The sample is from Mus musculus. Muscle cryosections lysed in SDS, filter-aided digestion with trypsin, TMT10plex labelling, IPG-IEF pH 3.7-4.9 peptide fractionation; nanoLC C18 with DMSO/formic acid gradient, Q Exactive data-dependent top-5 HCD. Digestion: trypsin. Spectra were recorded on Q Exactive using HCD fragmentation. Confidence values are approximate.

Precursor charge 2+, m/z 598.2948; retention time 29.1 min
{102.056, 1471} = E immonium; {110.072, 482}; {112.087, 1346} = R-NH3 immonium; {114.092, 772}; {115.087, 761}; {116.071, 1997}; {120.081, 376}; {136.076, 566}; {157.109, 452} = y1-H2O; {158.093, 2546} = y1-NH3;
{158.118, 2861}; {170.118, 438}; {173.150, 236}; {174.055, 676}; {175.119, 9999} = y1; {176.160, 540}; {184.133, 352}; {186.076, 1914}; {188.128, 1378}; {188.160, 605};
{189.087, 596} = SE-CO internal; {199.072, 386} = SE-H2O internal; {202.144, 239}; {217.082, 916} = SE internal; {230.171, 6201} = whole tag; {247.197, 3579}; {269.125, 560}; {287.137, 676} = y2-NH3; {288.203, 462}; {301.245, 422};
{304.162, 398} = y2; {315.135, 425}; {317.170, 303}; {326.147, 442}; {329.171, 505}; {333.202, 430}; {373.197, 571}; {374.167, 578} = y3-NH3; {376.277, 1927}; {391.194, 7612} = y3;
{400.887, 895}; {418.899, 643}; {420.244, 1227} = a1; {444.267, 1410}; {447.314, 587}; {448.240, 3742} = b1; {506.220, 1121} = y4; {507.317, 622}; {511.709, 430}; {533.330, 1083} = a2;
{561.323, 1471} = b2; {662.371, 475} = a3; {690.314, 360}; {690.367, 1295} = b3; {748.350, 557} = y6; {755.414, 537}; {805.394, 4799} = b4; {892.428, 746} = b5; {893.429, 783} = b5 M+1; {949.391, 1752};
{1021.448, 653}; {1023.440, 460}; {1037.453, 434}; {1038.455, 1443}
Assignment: [TMT6plex]-W[Dioxidation]LEDSER, probability 90%
Calculated mass: 1194.5720 Da
Intensity explained: 60%
Source protein: Leucine-rich repeat flightless-interacting protein 2 (Lrrfip2, A0A668KLE1)
Residues: 76-82
Species: Mus musculus
Neutral mass: 1194.575 Da
Residues whose order the peaks leave open: none